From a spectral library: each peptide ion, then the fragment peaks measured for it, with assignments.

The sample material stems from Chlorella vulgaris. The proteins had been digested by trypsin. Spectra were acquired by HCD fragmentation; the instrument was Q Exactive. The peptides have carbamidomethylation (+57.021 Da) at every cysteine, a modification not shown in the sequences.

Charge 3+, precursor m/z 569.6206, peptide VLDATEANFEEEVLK
120.081 = 1000 <imm. F>
185.165 = 443 <a2>
184.073 = 431
102.055 = 427 <imm. E>
129.102 = 397 <y1-H2O>
746.391 = 312 <y6>
147.113 = 293 <y1>
617.351 = 277 <y5>
473.283 = 234
251.068 = 232
260.196 = 227 <y2>
571.225 = 204
893.457 = 180 <y7>
175.119 = 172
270.108 = 171
213.159 = 163 <b2>
130.086 = 138 <y1-NH3>
231.097 = 138 <internal-TE>
159.076 = 136 <internal-DA-CO>
229.117 = 131 <internal-LD>
199.180 = 130
602.327 = 129
488.199 = 125
259.091 = 122 <internal-EE>
359.265 = 119 <y3>
328.186 = 115 <b3>
187.071 = 114 <internal-DA>
136.076 = 114
101.071 = 102
463.186 = 99
673.362 = 97
173.092 = 94 <internal-AT>
201.123 = 91 <internal-LD-CO>
241.081 = 89 <internal-EE-H2O>
1007.498 = 89 <y8>
155.081 = 88 <internal-AT-H2O>
201.086 = 84 <internal-EA>
611.303 = 84 <b6-H2O>
358.162 = 83 <internal-EEV>
302.134 = 83 <internal-ATE>
462.516 = 81
210.186 = 81
284.122 = 79 <internal-ATE-H2O>
143.118 = 79
629.310 = 78 <b6>
626.877 = 75
606.343 = 75
728.386 = 74 <y6-H2O>
912.447 = 73
488.307 = 73 <y4>
186.088 = 72 <internal-AN>
1078.545 = 72 <y9>
399.152 = 70
249.123 = 68 <internal-FE-CO>
383.192 = 65
213.087 = 63 <internal-TE-H2O>
388.132 = 61 <internal-EEE>
802.411 = 61
482.260 = 60 <b5-H2O>
634.278 = 59
183.076 = 59 <internal-EA-H2O>
277.118 = 57 <internal-FE>
417.167 = 55
647.297 = 55
Probability correct: 0.99